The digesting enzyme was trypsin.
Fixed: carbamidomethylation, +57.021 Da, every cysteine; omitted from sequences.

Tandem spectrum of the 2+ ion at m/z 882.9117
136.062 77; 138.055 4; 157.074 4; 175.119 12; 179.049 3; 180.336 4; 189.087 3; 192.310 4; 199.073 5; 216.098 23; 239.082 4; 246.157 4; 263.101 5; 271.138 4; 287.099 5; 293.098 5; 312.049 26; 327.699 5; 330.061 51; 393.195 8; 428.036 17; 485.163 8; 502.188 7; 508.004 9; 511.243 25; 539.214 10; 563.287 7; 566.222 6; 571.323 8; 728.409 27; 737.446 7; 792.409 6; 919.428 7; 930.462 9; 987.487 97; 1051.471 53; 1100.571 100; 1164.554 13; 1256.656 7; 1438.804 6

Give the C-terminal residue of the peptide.
R, that is, arginine.

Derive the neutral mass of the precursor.
The value is 1763.809 Da, the product of (m/z − 1.00728) and 2.

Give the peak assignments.
175.119 (y1+ +R); 246.157 (y2+ +A); 393.195 (y3+ +M(+15.99)); 563.287 (y5+ +AV); 792.409 (y7+ +QT); 1051.471 (y10+ +GSD); 1164.554 (y11+ +I); 216.098 (b2+ +NT); 502.188 (b5+ +DNG); 728.409 (y7-CH4SO+); 930.462 (y9-CH4SO+); 987.487 (y10-CH4SO+); 1100.571 (y11-CH4SO+); 1256.656 (y13-CH4SO+); 199.073 (b2-NH3+); 485.163 (b5-NH3+); 271.138 (NGV internal); 287.099 (DNG internal)

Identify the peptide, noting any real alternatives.
NTDNGVIGSDQTAVM(+15.99)AR
How sure: secure

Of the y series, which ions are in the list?
y1, y2, y3, y5, y7, y10 and y11.

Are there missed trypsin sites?
None were missed.

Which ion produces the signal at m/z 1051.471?
Assignment for m/z 1051.471: y10+, i.e. the last 10 residues (GSDQTAVMAR), charge 1+.